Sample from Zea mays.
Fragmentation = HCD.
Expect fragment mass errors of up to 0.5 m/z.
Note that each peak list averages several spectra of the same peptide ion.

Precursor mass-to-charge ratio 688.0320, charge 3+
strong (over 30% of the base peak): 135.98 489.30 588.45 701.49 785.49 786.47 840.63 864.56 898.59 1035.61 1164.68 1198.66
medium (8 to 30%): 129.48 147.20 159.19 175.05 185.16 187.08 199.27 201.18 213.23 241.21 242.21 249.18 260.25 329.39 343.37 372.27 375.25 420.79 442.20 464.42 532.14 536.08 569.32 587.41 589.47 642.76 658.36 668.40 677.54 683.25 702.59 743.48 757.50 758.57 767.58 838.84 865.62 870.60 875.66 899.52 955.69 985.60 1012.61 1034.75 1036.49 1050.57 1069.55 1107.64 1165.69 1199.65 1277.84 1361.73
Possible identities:
* ESVRDVVLGGGEYIVNDLK	99%
Molecular formula: C90H148N24O31
Theoretical neutral mass: 2061.0742 Da
Intensity explained: 63%
Annotated peaks:
785.49: b7
588.45: y5
701.49: y6
864.56: y7
898.59: b8
1164.68: y11
135.98: immonium Y
1198.66: b12
786.47: b7 13C
489.30: y4
260.25: y2
865.62: y7 13C
757.50: a7
589.47: y5 13C
955.69: b9
899.52: b8 13C
1107.64: y10
870.60: a8
1165.69: y11 13C
1069.55: b11
587.41: b5
569.32: b5-H2O
668.40: b6-H2O
702.59: y6 13C
1012.61: b10
1050.57: y9
147.20: y1
1277.84: y12
1361.73: b13
1199.65: b12 13C
375.25: y3